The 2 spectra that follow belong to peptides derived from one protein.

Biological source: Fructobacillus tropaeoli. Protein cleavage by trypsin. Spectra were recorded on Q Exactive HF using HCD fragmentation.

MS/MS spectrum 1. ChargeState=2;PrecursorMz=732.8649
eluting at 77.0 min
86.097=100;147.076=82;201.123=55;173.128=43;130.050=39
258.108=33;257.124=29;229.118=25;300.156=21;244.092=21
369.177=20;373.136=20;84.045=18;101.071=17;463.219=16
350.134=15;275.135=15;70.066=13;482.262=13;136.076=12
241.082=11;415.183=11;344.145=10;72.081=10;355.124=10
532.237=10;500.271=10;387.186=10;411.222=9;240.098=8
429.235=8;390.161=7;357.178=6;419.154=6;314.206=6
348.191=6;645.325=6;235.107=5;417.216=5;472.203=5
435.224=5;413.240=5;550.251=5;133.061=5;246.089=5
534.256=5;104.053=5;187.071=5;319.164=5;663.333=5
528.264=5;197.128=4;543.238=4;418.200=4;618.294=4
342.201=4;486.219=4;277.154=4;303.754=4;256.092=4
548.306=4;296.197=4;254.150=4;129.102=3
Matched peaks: y1 147.076; y2 275.135; y3 390.161; b2 201.123; b3 314.206; b4 429.235; b5 500.271; b6 663.333; y1-NH3 130.050; y2-H2O 257.124; y2-NH3 258.108; y3-NH3 373.136; y4-NH3 486.219; b3-H2O 296.197; b4-H2O 411.222; b5-H2O 482.262; b6-H2O 645.325; a2 173.128; int DA 187.071; int ID 229.118; int AY 235.107; int DQ 244.092; int YL 277.154; int IDA 300.156; int LID 342.201; int DLD 344.145; int AYL 348.191; int DAY 350.134; int LDQ 357.178; int LIDA 413.240; int ADLD 415.183; int IDAY 463.219; int DLDQ 472.203; Q-NH3 immonium 84.045; L/I immonium 86.097; Q immonium 101.071; Y immonium 136.076
Top hit: SLIDAYLADLDQQ
Confidence in the match: 0.99

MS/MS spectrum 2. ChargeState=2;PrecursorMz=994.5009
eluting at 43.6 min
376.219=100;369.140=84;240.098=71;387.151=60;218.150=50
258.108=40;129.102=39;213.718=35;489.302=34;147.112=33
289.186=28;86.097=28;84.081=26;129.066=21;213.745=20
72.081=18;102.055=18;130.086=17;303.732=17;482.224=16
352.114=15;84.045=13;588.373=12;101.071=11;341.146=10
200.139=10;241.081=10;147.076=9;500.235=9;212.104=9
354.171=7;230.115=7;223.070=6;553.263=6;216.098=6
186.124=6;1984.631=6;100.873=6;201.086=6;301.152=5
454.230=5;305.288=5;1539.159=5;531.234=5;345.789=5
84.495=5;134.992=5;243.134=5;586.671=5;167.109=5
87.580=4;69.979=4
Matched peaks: y1 147.112; y2 218.150; y3 289.186; y4 376.219; y5 489.302; y6 588.373; b2 258.108; b3 387.151; b4 500.235; y1-H2O 129.102; y1-NH3 130.086; y2-H2O 200.139; b2-H2O 240.098; b2-NH3 241.081; b3-H2O 369.140; b4-H2O 482.224; b5-H2O 553.263; a1 102.055; a2 230.115; int GK 186.124; int SQ 216.098; int EL 243.134; int DGK 301.152; V immonium 72.081; E-H2O immonium 84.045; K-NH3 immonium 84.081; L/I immonium 86.097; Q immonium 101.071
Top hit: EQELADGKDQASQVISAAK
Confidence in the match: 0.99

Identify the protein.
ATP synthase subunit b (atpF, A0A3F3H4D5).

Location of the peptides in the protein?
EQELADGKDQASQVISAAK (72-90), SLIDAYLADLDQQ (157-169).

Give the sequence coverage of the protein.
The covered part amounts to 32 of 169 residues (19%).